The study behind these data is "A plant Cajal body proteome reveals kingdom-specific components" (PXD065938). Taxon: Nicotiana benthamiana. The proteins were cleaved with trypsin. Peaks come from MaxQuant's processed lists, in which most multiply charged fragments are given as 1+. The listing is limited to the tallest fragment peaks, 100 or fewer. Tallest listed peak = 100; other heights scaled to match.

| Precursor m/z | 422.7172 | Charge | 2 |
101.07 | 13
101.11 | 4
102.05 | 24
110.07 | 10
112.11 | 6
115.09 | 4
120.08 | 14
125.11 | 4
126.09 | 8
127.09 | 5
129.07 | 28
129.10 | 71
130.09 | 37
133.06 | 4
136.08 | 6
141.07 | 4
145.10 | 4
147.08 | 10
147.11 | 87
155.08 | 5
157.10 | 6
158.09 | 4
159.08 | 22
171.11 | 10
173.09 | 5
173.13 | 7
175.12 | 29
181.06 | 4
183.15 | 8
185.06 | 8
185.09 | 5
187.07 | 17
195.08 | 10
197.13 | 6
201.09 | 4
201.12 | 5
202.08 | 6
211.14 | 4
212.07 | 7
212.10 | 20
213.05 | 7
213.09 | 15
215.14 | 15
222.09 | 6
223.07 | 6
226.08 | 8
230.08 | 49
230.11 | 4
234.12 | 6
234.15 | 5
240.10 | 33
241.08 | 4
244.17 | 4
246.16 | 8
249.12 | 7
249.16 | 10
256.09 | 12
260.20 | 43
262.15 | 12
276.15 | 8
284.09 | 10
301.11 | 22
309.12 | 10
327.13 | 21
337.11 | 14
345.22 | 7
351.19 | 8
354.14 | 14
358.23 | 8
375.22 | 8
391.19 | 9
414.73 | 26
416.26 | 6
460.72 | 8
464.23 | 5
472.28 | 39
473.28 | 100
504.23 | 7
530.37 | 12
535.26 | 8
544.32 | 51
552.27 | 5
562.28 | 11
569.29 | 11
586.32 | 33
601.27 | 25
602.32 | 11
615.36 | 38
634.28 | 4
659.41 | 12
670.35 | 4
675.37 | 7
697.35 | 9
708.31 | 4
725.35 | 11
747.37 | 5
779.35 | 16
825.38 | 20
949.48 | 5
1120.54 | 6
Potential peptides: {"DNAAGAVAR": "almost certain"}
Mods: none
Calculated monoisotopic mass: 843.4199 Da
Precursor error: -0.0 ppm
Intensity explained: 25%
Bond coverage: 7 of 8
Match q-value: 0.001
Precursor neutral mass: 843.420 Da
Order not fixed by the main ion series: D1-N2
Peak labels: 158.09 is y1-NH3, 175.12 is y1, 202.08 is a2, 212.07 is b2-H2O, 213.05 is b2-NH3, 230.08 is b2, 246.16 is y2, 284.09 is b3-NH3, 301.11 is b3, 345.22 is y3, 354.14 is b4-H2O, 416.26 is y4, 473.28 is y5, 544.32 is y6, 615.36 is y7